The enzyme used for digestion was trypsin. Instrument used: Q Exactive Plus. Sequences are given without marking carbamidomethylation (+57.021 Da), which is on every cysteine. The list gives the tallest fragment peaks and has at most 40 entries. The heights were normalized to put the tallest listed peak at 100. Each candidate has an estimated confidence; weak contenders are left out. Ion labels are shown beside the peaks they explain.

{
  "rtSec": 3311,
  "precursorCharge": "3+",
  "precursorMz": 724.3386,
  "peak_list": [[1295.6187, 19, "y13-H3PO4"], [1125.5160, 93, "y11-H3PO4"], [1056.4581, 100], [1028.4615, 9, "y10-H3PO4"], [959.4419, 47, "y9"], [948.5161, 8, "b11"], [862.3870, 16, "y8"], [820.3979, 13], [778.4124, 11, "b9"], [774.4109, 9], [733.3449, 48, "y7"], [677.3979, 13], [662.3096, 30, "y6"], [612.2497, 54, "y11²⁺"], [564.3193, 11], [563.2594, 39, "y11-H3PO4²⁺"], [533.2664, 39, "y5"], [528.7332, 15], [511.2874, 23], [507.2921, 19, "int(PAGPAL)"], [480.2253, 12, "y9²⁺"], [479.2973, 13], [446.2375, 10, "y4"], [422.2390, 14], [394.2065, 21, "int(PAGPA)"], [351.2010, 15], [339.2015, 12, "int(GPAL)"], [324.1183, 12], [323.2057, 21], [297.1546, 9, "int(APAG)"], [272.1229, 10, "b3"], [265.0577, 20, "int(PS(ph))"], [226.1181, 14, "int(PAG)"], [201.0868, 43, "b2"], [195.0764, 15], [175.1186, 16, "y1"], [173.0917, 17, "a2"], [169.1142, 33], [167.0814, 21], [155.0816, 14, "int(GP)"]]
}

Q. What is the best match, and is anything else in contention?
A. AEAPAGPALGLPS(ph)PEAESGVDR (confidence 99%)

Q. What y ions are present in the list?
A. y1, y4, y5, y6, y7, y8, y9 and y11.